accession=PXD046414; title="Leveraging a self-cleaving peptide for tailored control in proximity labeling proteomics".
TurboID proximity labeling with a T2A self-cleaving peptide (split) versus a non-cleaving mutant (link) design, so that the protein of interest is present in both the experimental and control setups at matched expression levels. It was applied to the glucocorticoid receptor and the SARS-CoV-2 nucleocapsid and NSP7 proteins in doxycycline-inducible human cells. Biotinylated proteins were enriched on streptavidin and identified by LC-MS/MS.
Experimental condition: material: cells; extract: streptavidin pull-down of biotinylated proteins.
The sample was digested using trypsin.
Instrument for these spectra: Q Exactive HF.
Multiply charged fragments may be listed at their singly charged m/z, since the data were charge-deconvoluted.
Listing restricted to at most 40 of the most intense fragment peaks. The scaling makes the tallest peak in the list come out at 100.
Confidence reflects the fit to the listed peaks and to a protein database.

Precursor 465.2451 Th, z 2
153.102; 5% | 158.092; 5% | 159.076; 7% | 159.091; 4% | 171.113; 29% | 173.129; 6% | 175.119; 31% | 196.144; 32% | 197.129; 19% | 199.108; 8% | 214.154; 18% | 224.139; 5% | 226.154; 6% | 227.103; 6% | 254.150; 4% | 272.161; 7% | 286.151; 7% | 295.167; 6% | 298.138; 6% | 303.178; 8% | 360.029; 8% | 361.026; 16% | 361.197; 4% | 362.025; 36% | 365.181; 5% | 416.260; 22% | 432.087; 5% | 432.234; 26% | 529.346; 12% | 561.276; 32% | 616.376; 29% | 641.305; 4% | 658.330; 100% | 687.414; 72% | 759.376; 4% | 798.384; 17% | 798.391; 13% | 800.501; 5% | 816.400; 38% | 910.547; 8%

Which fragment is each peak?
175.12 -> y1 | 361.20 -> y2 | 432.23 -> y3 | 561.28 -> y4 | 658.33 -> y5 | 759.38 -> y6 | 816.40 -> y7 | 171.11 -> b2 | 272.16 -> b3 | 158.09 -> y1-NH3 | 641.31 -> y5-NH3 | 798.39 -> y7-H2O | 153.10 -> b2-H2O | 254.15 -> b3-H2O | 159.08 -> GT internal | 199.11 -> TP internal | 227.10 -> PE internal | 298.14 -> PEA internal | 159.09 -> W immonium

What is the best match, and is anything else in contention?
IGTPEAWR (prob. 0.99)

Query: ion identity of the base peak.
The peak at m/z 658.330 is assigned to y5, which represents the last 5 residues (PEAWR), charge 1+.